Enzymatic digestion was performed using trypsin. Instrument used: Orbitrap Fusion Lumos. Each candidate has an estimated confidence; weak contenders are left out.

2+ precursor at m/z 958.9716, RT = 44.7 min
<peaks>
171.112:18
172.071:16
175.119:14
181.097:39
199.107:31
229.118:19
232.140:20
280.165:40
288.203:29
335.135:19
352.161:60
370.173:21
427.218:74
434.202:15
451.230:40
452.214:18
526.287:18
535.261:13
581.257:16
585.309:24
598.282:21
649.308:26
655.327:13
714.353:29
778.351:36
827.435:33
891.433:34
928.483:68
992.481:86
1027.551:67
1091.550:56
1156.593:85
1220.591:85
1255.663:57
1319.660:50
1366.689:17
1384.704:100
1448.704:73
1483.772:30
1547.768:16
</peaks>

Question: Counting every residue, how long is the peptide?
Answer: 18 residues.

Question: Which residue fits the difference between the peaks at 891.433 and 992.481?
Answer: Observed 101.048, residue mass 101.048, matched to threonine (T).

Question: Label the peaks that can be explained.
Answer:
ion	m/z
PT-28 internal	171.112
b2	172.071
y1	175.119
PT-18 internal	181.097
PT internal	199.107
VE internal	229.118
y2	232.140
b4-18	352.161
b4	370.173
PTVE internal	427.218
b5-18	451.230
b5-17	452.214
PTVEV internal	526.287
y5	535.261
b6-17	581.257
y6-64	585.309
b6	598.282
y6	649.308
PTVEVE internal	655.327
y7-64	714.353
y7	778.351
y8-64	827.435
y8	891.433
y9-64	928.483
y9	992.481
y10-64	1027.551
y10	1091.550
y11-64	1156.593
y11	1220.591
y12-64	1255.663
y12	1319.660
y13-64	1384.704
y13	1448.704
y14-64	1483.772
y14	1547.768

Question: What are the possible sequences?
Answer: GNPTVEVEVTLENGVM[+15.9949]GR
How sure: 99%

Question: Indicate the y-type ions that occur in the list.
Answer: y1, y2, y5, y6, y7, y8, y9, y10, y11, y12, y13 and y14.